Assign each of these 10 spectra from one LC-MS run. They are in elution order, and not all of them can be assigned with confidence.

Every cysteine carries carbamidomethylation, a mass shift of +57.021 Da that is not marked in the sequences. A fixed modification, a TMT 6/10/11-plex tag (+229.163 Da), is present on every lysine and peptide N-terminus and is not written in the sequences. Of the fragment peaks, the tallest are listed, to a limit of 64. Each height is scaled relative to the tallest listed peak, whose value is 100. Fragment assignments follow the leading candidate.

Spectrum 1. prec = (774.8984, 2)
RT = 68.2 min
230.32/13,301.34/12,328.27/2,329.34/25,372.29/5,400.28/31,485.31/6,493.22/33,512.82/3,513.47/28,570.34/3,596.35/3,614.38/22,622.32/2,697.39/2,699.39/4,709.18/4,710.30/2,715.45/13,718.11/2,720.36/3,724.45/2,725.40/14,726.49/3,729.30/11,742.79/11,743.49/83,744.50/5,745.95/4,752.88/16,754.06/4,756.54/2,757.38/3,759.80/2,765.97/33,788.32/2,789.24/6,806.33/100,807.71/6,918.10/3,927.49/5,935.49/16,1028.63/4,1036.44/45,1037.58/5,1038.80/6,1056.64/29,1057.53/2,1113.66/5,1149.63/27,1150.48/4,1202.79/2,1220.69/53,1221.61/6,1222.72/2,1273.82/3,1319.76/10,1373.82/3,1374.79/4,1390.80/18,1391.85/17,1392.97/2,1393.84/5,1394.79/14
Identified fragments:
ion	m/z
y7	806.33
b5	743.49
y11	1220.69
y9	1036.44
prec-H2O++	765.97
y4	493.22
b2	400.28
b8	1056.64
b3	513.47
y10	1149.63
b1	329.34
b4	614.38
y8	935.49
b5-H2O	725.40
a5	715.45
a1	301.34
b8-H2O	1038.80
y11 isotope	1221.61
y7-NH3	789.24
a3	485.31
b9	1113.66
y9 isotope	1037.58
b5 isotope	744.50
a2	372.29
b7	927.49
b11	1374.79
y10 isotope	1150.48
a8	1028.63
y6	709.18
b10	1273.82
b4-H2O	596.35
y7-H2O	788.32
b8 isotope	1057.53
y5	622.32
y6 isotope	710.30
Best candidate: VALTQ[Deamidated]PSEGCTR
Match probability: 0.99
Next best: none found
Chemical formula: C61[13C]4H110N17[15N]O23S
Calculated monoisotopic mass: 1547.7816 Da
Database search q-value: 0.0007
Protein: Tenascin (PAPYR_951, A0ABQ8UT77)
Species: Paratrimastix pyriformis
Order taken from the database: none

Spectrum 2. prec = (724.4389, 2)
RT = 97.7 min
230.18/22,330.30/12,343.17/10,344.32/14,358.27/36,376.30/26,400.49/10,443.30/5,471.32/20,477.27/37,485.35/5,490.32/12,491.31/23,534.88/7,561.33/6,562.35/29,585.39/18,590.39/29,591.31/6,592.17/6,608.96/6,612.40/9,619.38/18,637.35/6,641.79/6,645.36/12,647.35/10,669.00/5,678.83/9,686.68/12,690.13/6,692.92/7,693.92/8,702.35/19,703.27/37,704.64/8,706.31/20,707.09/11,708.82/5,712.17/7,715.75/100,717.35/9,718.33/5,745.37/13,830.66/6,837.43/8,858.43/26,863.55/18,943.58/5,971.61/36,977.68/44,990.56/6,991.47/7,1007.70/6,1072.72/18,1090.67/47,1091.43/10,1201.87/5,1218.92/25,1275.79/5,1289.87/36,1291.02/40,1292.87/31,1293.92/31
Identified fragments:
ion	m/z
prec-H2O++	715.75
y7	1090.67
y6	977.68
y2	477.27
b1	358.27
b6	971.61
y3	590.39
y1	376.30
b5	858.43
b2	471.32
y5	863.55
b3	585.39
b7	1072.72
b4	745.37
a1	330.30
y3 isotope	591.31
a2	443.30
a6	943.58
Best candidate: QLNCLLTK
Match probability: 0.99
Next best: none found
Chemical formula: C58[13C]8H116N14[15N]2O17S
Calculated monoisotopic mass: 1446.8634 Da
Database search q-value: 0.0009
Protein: RhoGEF domain (PAPYR_6273, A0ABQ8UHZ3)
Species: Paratrimastix pyriformis
Cleavage: one end was not made by the enzyme
Order taken from the database: none

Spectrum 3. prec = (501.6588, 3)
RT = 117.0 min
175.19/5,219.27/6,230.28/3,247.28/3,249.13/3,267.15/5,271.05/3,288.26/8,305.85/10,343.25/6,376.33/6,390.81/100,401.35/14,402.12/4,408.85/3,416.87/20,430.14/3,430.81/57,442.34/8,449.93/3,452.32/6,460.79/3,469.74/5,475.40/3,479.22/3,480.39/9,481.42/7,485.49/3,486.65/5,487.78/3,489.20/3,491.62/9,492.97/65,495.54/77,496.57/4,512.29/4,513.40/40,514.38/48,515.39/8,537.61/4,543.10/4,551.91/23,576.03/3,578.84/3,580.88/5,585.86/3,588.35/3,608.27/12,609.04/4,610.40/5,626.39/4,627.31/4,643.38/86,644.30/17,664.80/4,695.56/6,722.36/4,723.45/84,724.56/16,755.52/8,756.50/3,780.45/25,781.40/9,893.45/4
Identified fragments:
ion	m/z
y6++	390.81
y5	643.38
b5	723.45
b7++	495.54
b6++	430.81
y4	514.38
b3	513.40
y6	780.45
b8++	551.91
y5 isotope	644.30
b5 isotope	724.56
y3	401.35
b9++	608.27
b4++	305.85
y6 isotope	781.40
y4 isotope	515.39
y2	288.26
b2	442.34
b1	343.25
b4	610.40
y10++	580.88
y1	175.19
Best candidate: LVAPLHELLLR
Match probability: 0.99
Next best: none found
Chemical formula: C68[13C]4H124N17[15N]O16
Calculated monoisotopic mass: 1501.9547 Da
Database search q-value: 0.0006
Protein: Uncharacterized protein (PAPYR_6508, A0ABQ8UHC5)
Species: Paratrimastix pyriformis
Cleavage: one end was not made by the enzyme
Order taken from the database: none

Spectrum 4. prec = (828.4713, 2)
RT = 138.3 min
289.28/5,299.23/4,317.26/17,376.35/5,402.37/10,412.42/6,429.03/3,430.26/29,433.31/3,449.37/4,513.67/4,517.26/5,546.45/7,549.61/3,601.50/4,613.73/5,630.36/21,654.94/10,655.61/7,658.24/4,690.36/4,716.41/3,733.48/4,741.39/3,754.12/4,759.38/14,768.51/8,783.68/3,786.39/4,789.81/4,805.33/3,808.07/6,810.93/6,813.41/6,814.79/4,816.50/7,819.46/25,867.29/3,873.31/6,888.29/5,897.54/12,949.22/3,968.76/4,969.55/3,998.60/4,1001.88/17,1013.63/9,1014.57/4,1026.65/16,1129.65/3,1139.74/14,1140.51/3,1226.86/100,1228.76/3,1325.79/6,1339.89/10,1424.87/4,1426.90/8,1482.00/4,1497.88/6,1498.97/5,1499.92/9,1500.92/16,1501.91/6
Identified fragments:
ion	m/z
y10	1226.86
b2	430.26
prec-H2O++	819.46
y5	630.36
b1	317.26
y8	1001.88
b7	1026.65
b8	1139.74
y6	759.38
b6	897.54
a2	402.37
y11	1339.89
b5	768.51
b4	655.61
b9	1325.79
b2-H2O	412.42
a1	289.28
y4	517.26
a7	998.60
b11	1482.00
b10	1424.87
y9	1129.65
y6-H2O	741.39
Best candidate: SLPQLQ[Deamidated]ELWVGR
Match probability: 0.99
Next best: none found
Chemical formula: C73[13C]4H123N18[15N]O21
Calculated monoisotopic mass: 1654.9245 Da
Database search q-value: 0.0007
Protein: Pyruvate:ferredoxin oxidoreductase (PAPYR_12211, A0ABQ8U3W5)
Species: Paratrimastix pyriformis
Order taken from the database: none

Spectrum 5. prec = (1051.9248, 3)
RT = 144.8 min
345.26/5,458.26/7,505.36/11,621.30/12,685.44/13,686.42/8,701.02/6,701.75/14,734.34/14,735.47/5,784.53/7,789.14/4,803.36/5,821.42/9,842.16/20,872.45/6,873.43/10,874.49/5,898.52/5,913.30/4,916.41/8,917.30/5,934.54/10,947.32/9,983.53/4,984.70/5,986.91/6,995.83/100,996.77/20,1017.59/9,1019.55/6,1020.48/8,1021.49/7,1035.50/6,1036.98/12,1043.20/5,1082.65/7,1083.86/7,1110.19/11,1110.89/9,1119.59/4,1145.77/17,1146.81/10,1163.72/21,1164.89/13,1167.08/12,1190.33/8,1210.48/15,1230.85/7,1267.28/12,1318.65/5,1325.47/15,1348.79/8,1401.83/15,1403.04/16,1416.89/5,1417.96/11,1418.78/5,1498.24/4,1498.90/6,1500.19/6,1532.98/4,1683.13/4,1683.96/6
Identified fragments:
ion	m/z
y15++	995.83
b8	1163.72
y12++	842.16
b8-H2O	1145.77
y19++	1210.48
y9	1401.83
y9++	701.75
b4	734.34
b8 isotope	1164.89
b3	621.30
y18++	1167.08
y2	505.36
y17++	1110.19
y5	873.43
b6	934.54
b8-H2O isotope	1146.81
y14++	947.32
b7-H2O	1017.59
b5	821.42
y6	1020.48
b2	458.26
y6 isotope	1021.49
b7	1035.50
y5 isotope	874.49
b1	345.26
b5-H2O	803.36
y13++	898.52
b4 isotope	735.47
Best candidate: DIYISLTQPPLPAIPFHFRPDEK with an M+1 precursor
Match probability: 0.99
Next best: none found
Chemical formula: C144[13C]8H232N32[15N]2O38
Calculated monoisotopic mass: 3151.7476 Da
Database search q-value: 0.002
Protein: EXPERA domain-containing protein (PAPYR_5629, A0ABQ8UPM5)
Species: Paratrimastix pyriformis
Order taken from the database: P12-I14, P15-H17, R19-D21, E22-K23

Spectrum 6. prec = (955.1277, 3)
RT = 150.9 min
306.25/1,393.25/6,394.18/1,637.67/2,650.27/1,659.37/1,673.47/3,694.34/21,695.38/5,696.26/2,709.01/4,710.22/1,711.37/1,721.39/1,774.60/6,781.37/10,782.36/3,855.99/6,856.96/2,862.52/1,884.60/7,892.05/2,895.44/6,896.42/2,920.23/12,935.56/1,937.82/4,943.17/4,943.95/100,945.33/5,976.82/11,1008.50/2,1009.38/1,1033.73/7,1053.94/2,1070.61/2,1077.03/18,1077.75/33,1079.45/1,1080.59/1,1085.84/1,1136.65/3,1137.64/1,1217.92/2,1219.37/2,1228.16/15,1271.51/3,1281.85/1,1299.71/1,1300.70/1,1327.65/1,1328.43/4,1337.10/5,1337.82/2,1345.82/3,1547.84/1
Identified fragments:
ion	m/z
y6	694.34
y7	781.37
a7	884.60
y3	393.25
b13++	709.01
y11	1136.65
b12	1345.82
b12++	673.47
b9	1070.61
y11 isotope	1137.64
y3 isotope	394.18
Best candidate: GVNPDEASAFGAAM[Oxidation]YGALNSPGFSMR with an M+1 precursor
Match probability: 0.80
Next best: none found

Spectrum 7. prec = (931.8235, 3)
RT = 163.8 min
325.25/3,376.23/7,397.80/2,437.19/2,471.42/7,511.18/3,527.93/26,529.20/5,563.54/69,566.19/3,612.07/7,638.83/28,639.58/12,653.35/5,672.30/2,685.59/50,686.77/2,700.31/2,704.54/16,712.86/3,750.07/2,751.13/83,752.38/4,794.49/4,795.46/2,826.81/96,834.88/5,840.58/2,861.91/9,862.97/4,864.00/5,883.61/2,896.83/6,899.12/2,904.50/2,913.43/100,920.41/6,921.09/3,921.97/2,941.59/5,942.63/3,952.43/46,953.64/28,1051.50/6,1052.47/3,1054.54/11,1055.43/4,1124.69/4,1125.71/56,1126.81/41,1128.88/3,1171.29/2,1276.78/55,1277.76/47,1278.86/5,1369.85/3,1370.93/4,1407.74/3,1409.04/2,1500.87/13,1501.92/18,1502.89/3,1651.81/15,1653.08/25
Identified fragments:
ion	m/z
y18++	913.43
b14++	704.54
y16-NH3	1651.81
y16++	834.88
Best candidate: GGGAVMPPAVGPTSQQQGGWTAVPVGR with an M+2 precursor
Match probability: 0.25
Next best: ADLRASRPDCITRAEGESMAK with an M+1 precursor (0.10)
The fragments do not clearly separate these candidates.

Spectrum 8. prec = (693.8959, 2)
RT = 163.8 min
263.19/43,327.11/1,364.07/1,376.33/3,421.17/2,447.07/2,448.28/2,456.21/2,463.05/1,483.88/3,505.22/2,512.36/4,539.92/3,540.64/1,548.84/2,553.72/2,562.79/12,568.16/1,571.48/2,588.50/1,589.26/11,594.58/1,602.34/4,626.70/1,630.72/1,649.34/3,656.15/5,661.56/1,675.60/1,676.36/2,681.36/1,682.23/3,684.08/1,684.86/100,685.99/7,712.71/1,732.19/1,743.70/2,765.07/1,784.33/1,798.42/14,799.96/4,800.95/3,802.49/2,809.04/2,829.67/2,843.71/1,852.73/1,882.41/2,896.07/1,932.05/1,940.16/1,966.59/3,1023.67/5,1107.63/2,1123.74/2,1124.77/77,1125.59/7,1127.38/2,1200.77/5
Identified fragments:
ion	m/z
prec-H2O++	684.86
b9	1124.77
y2	263.19
b5 or y8-H2O	798.42
y6	589.26
b9 isotope	1125.59
b8	1023.67
b7	966.59
Best candidate: LLDLNPAGTPF
Match probability: 0.99
Next best: none found
Chemical formula: C62[13C]4H104N13[15N]O18
Calculated monoisotopic mass: 1385.7758 Da
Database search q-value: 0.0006
Protein: Ubiquitin-activating enzyme E1 1 (PAPYR_7230, A0ABQ8UG07)
Species: Paratrimastix pyriformis
Cleavage: one end was not made by the enzyme
Order taken from the database: L1-N5, P6-A7, P10-F11

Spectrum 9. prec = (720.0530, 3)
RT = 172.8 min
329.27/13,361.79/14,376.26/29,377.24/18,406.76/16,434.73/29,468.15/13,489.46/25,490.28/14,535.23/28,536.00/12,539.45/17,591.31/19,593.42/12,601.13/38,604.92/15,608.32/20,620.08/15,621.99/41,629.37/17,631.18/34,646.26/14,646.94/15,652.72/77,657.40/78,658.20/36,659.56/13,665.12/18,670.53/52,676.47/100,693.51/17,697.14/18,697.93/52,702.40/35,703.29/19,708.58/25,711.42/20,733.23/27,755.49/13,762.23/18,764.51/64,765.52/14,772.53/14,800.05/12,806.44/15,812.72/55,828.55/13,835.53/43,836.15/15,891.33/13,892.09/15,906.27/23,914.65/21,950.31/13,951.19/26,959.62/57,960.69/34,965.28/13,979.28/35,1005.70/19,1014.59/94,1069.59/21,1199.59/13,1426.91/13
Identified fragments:
ion	m/z
b10++	657.40
b4	652.72
b12++	764.51
b6	959.62
b5 or b13-H2O++	812.72
b9++	621.99
y6	631.18
b6 isotope	960.69
b15++	914.65
b3	539.45
y8-NH3	828.55
b1	329.27
y12	1199.59
b11	1426.91
b12-H2O++	755.49
Best candidate: VPILCFPEGALTNGEQAL
Match probability: 0.90
Next best: none found
Chemical formula: C94[13C]4H157N22[15N]O29S
Calculated monoisotopic mass: 2157.1343 Da
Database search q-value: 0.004
Protein: Ancient ubiquitous protein 1 (PAPYR_10514, A0ABQ8U8M9)
Species: Paratrimastix pyriformis
Cleavage: one end was not made by the enzyme
Order taken from the database: P2-I3, C5-F6, P7-G9, N13-E15, Q16-L18

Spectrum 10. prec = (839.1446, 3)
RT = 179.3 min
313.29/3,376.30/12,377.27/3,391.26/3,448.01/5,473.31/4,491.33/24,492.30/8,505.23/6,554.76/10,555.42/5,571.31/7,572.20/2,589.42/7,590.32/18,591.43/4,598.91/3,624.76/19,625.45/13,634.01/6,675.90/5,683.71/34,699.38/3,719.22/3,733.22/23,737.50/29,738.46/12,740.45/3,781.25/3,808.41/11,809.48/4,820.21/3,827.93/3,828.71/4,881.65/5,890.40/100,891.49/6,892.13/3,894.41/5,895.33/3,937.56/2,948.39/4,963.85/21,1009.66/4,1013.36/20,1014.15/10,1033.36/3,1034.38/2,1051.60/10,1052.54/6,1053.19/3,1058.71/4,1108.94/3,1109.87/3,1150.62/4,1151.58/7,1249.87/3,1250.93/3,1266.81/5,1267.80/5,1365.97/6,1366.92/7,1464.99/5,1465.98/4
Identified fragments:
ion	m/z
b16++	890.40
b12++	683.71
y4	737.50
y2	491.33
b13++	733.22
b17++	963.85
b18++	1013.36
y3	590.32
y1	376.30
y4 isotope	738.46
y5	808.41
y7	1051.60
b9++	554.76
y2 isotope	492.30
b10-H2O++	589.42
b4	571.31
b11++	634.01
y7 isotope	1052.54
b11	1266.81
b11 isotope	1267.80
b13	1464.99
b13 isotope	1465.98
y3 isotope	591.43
y8	1150.62
y2-H2O	473.31
y5 isotope	809.48
y18++	1058.71
b8	1009.66
y1 isotope	377.27
b4 isotope	572.20
Best candidate: GLGNPLLDVSAVVDQAFVDK
Match probability: 0.99
Next best: none found
Chemical formula: C108[13C]8H189N25[15N]2O34
Calculated monoisotopic mass: 2514.4099 Da
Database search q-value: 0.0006
Protein: Adenosine kinase (PAPYR_5694, A0ABQ8UGW6)
Species: Paratrimastix pyriformis
Cleavage: one end was not made by the enzyme
Order taken from the database: G1-L2, G3-N4, P5-D8, S10-A11, D14-Q15

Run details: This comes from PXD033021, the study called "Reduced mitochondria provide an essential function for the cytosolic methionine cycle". The sample was taken from Paratrimastix pyriformis. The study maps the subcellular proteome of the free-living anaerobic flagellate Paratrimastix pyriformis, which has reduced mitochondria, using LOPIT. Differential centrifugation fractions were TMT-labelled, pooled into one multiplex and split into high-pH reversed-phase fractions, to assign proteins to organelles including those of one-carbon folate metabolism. Conditions of this sample: material: cells; tmt channels: differential centrifugation subcellular fractions (LOPIT). Proteins were cut into peptides with trypsin. Fragment spectra were generated by CID and measured on Orbitrap Fusion. Expect fragment mass errors of up to 0.5 m/z.